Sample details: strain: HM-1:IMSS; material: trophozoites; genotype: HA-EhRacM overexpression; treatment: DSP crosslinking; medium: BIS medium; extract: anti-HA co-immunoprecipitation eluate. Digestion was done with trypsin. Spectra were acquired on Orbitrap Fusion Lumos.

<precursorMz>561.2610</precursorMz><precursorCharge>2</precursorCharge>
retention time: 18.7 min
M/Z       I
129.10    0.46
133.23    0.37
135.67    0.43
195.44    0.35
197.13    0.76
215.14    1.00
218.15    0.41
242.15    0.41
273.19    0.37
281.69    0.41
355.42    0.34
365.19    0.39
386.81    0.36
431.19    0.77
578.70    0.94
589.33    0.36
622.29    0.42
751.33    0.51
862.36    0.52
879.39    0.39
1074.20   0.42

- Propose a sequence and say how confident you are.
  EIQEQEM(+15.99)AK - 99%

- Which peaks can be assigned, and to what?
  215.14 = a2 | 431.19 = y7-H2O++ | 862.36 = y7-NH3 | 751.33 = y6 | 129.10 = y1-H2O | 622.29 = y5 | 242.15 = internal IQ | 218.15 = y2 | 365.19 = y3 | 879.39 = y7

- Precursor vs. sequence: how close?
  A theoretical m/z of 561.2608 puts the error at +0.4 ppm.

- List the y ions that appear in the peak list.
  y2, y3, y5, y6 and y7.

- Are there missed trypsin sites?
  Missed sites: 0.

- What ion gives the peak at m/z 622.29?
  m/z 622.29, ion y5, the last 5 residues (QEMAK), charge 1+.